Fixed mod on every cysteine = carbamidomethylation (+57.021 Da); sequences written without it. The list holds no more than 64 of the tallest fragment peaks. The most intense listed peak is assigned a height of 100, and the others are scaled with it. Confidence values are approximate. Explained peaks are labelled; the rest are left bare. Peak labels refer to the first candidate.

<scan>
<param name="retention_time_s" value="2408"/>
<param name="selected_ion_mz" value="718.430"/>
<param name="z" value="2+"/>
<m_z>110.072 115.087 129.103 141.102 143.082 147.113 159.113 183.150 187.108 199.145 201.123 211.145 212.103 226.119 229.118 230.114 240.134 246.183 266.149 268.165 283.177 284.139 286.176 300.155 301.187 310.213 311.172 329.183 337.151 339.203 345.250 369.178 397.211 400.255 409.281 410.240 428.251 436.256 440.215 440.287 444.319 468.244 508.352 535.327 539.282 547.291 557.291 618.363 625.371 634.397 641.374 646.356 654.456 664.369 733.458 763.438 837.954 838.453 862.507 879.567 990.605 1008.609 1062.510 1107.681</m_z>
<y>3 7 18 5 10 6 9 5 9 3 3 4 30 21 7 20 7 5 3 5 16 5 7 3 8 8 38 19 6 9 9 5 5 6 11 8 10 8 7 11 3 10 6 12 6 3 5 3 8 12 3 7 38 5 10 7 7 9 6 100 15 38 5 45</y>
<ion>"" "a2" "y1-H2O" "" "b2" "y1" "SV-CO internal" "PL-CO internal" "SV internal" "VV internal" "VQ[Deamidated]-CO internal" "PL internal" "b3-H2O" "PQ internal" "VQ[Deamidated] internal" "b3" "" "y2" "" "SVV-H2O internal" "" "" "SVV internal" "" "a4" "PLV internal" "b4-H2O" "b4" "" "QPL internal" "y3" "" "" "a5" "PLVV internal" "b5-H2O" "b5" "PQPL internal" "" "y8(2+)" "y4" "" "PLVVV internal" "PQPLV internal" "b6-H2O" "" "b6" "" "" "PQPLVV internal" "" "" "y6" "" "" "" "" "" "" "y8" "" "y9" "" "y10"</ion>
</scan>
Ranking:
#1 AASVVQ[Deamidated]PQPLVVVK (confidence 99%)
Modified residues: deamidation on Q6
Calculated monoisotopic mass: 1434.8446 Da
Matched intensity: 78%
Species: Homo sapiens

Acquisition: Source organism: Homo sapiens. For digestion, trypsin was used. Frag. method: HCD.